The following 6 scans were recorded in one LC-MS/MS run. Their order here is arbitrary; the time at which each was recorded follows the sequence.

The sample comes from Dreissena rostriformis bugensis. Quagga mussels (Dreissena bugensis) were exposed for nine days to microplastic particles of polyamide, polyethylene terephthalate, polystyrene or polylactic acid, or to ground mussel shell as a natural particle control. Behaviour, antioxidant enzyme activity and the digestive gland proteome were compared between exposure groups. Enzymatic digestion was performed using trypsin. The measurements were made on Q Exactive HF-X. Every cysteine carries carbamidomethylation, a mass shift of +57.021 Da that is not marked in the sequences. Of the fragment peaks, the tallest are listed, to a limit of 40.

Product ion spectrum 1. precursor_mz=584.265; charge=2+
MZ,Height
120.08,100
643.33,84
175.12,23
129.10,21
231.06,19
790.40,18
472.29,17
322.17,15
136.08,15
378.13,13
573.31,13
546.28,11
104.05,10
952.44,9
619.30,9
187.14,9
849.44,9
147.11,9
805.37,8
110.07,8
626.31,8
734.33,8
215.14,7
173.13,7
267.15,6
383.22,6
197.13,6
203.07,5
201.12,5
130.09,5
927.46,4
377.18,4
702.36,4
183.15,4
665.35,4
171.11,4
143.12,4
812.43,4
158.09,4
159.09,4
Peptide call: DDFFPYAHR (0.99)
Peak identities: 175.12 y1; 383.22 y3; 546.28 y4; 643.33 y5; 322.17 y5^2; 790.40 y6; 231.06 b2; 378.13 b3; 158.09 y1-NH3; 626.31 y5-NH3; 203.07 a2; 110.07 H immonium; 120.08 F immonium; 136.08 Y immonium
Likely interfering peptide: ITFADVEESR, 2+, precursor 583.79. Ions: 215.14 b2; 619.30 y5; 734.33 y6; 805.37 y7; 952.44 y8
Recorded at 79.7 min

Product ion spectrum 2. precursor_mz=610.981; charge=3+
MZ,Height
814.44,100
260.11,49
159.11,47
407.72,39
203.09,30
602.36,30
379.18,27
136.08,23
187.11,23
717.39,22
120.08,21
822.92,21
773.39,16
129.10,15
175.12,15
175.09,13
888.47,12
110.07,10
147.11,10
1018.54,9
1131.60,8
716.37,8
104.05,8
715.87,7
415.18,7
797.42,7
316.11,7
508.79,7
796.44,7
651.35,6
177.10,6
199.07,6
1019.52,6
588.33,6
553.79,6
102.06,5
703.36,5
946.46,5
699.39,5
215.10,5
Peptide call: SVVDEAVDKGKDIWNR (0.99)
Peak identities: 175.12 y1; 588.33 y4; 703.36 y5; 888.47 y7; 508.79 y8^2; 1131.60 y9; 651.35 y11^2; 715.87 y12^2; 773.39 y13^2; 822.92 y14^2; 187.11 b2; 159.11 a2; 316.11 int(DEA); 415.18 int(VDEA); 102.06 E immonium; 716.37 y12^2 isotope
Recorded at 88.4 min

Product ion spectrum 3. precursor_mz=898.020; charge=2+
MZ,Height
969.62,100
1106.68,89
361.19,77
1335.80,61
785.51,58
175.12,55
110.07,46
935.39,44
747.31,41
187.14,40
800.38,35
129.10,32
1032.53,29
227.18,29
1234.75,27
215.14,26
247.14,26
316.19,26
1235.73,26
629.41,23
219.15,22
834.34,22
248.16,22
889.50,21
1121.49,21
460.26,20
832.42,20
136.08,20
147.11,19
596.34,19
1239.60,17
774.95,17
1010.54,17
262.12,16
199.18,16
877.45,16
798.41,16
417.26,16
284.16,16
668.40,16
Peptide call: VFNVTQHALGVIVNKR (0.99)
Peak identities: 175.12 y1; 417.26 y3; 629.41 y5; 785.51 y7; 969.62 y9; 1106.68 y10; 1234.75 y11; 1335.80 y12; 668.40 y12^2; 774.95 y14^2; 247.14 b2; 361.19 b3; 460.26 b4; 1010.54 b9; 219.15 a2; 889.50 precursor-NH3^2; 262.12 int(FN); 110.07 H immonium
Recorded at 79.2 min

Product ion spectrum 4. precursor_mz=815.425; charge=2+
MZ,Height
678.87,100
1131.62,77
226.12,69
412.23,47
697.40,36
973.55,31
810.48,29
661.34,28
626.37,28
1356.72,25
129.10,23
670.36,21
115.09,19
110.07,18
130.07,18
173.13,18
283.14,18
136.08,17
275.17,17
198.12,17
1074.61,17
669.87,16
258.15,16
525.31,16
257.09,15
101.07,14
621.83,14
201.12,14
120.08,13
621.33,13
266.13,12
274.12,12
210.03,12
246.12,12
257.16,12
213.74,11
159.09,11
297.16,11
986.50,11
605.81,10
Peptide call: WSPQGTYLATLHQK (0.99)
Peak identities: 275.17 y2; 412.23 y3; 525.31 y4; 626.37 y5; 697.40 y6; 810.48 y7; 973.55 y8; 1074.61 y9; 1131.62 y10; 1356.72 y12; 678.87 y12^2; 274.12 b2; 129.10 y1-H2O; 257.16 y2-H2O; 258.15 y2-NH3; 621.33 y11-H2O^2; 621.83 y11-NH3^2; 669.87 y12-H2O^2; 670.36 y12-NH3^2; 246.12 a2; 198.12 int(PQ-CO); 226.12 int(PQ); 266.13 int(HQ); 283.14 int(PQG); 101.07 Q immonium; 110.07 H immonium; 136.08 Y immonium; 159.09 W immonium
Recorded at 79.2 min

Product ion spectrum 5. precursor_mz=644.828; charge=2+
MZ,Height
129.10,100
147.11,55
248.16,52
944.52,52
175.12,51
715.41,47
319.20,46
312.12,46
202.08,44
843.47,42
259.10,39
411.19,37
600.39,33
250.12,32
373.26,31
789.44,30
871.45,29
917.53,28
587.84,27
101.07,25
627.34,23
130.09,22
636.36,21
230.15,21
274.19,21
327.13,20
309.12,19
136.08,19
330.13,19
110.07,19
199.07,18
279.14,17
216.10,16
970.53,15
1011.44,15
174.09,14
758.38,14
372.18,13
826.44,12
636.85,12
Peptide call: ESQTQDNIVVR (0.99)
Peak identities: 175.12 y1; 274.19 y2; 373.26 y3; 600.39 y5; 715.41 y6; 843.47 y7; 944.52 y8; 826.44 y7-NH3; 199.07 b2-H2O; 327.13 b3-H2O; 101.07 Q immonium
Likely interfering peptide: NSGLKEELVATK, 2+, precursor 644.86. Ions: 147.11 y1; 202.08 b2; 248.16 y2; 259.10 b3; 319.20 y3; 789.44 y7; 871.45 b8; 917.53 y8; 970.53 b9
Recorded at 47.7 min

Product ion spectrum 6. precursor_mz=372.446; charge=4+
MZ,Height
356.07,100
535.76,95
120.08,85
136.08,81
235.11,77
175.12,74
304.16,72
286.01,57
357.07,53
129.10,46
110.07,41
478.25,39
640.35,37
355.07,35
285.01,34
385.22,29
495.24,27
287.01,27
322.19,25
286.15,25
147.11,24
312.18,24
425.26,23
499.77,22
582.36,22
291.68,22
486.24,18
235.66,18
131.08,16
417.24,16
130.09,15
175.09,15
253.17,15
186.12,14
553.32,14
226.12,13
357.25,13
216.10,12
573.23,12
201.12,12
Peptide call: LRDIGREDDLER (0.99)
Peak identities: 175.12 y1; 304.16 y2; 417.24 y3; 495.24 y8^2; 385.22 b3; 478.25 b8^2; 535.76 b9^2; 286.15 y2-H2O; 253.17 b2-NH3
Recorded at 43.7 min